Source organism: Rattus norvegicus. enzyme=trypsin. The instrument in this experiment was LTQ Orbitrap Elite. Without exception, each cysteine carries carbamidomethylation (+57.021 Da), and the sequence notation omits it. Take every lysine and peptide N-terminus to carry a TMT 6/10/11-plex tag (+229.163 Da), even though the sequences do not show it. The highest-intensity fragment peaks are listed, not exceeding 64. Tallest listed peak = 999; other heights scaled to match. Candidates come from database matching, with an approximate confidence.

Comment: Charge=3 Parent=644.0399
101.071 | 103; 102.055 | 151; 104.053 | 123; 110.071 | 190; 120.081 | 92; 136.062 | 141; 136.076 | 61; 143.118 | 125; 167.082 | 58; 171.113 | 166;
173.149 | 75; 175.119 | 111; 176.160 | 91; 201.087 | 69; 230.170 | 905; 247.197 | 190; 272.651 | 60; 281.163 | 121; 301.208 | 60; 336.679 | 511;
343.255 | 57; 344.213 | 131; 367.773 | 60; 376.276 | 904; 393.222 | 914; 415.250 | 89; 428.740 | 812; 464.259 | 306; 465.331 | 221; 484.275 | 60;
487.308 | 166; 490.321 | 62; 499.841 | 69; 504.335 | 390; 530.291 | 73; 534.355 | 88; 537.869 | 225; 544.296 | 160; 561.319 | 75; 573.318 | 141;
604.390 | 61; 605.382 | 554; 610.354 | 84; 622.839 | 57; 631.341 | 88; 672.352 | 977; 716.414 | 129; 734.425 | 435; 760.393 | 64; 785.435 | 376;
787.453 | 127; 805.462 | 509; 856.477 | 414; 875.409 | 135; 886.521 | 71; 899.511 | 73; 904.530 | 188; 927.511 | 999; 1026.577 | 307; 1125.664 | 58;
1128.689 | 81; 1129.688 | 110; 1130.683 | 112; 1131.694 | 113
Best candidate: ANEQLAAVVAETQK (prob. 0.99)
Molecular formula: C78[13C]8H146N20[15N]2O27
Calculated mass: 1929.0937 Da
Error: +2.2 ppm
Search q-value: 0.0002
From protein: Arginase-1 (Arg1, P07824)
Protein positions: 76-89
Precursor neutral mass: 1929.098 Da
Order taken from the database: none
Explained peaks:
101.07 → imm. Q
102.06 → imm. E
143.12 → internal-AV-CO
171.11 → internal-AV
201.09 → internal-AE
230.17 → whole tag
301.21 → b1
376.28 → y1
415.25 → b2
487.31 → y2-NH3
504.34 → y2
544.30 → b3
605.38 → y3
672.35 → b4
716.41 → y4-H2O
734.43 → y4
785.44 → b5
787.45 → y5-H2O
805.46 → y5
856.48 → b6
886.52 → y6-H2O
899.51 → a7
904.53 → y6
927.51 → b7
1026.58 → b8